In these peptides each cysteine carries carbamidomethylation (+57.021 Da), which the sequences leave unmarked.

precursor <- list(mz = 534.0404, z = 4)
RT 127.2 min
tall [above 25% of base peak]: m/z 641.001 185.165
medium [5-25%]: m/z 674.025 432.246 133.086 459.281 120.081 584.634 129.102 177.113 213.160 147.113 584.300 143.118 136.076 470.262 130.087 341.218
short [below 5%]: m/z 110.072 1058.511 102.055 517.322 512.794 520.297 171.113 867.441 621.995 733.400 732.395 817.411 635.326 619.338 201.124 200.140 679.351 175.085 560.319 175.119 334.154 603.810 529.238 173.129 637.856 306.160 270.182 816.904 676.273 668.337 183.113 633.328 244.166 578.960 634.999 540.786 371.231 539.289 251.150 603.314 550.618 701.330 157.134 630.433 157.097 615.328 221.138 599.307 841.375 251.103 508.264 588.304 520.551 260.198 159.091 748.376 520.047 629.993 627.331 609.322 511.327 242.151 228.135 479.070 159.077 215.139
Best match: LVGLTGTREEVDQVARAYR, probability 99%
Molecular formula: C91H153N29O30 | Calculated mass: 2132.1338 Da | Share of listed intensity explained: 60% | Protein: Protein SCO1 homolog, mitochondrial (SCO1, O75880) | Protein's organism: Homo sapiens | Order taken from the database: G6-R8, V11-D12, Q13-Y18
Peak labels: 175.119: y1, 432.246: y7^2, 539.289: y9^2, 603.810: y10^2, 668.337: y11^2, 550.618: y14^3, 584.300: y15^3, 621.995: y16^3, 641.001: y17^3, 674.025: y18^3, 213.160: b2, 270.182: b3, 619.338: y5-NH3, 816.904: y14-NH3^2, 867.441: y15-NH3^2, 185.165: a2, 129.102: internal-VG-CO, 143.118: internal-GL-CO, 157.097: internal-VG, 159.077: internal-TG, 171.113: internal-GL, 200.140: internal-QV-CO, 215.139: internal-LT, 228.135: internal-QV, 371.231: internal-VGLT, 102.055: E immonium, 136.076: Y immonium, 584.634: y15^3 isotope, 817.411: y14-NH3^2 isotope

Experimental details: The biological material was derived from Homo sapiens. The sample: method: Q Exactive, LC-MS/MS. Digested with trypsin. Tandem mass spectra were obtained by HCD.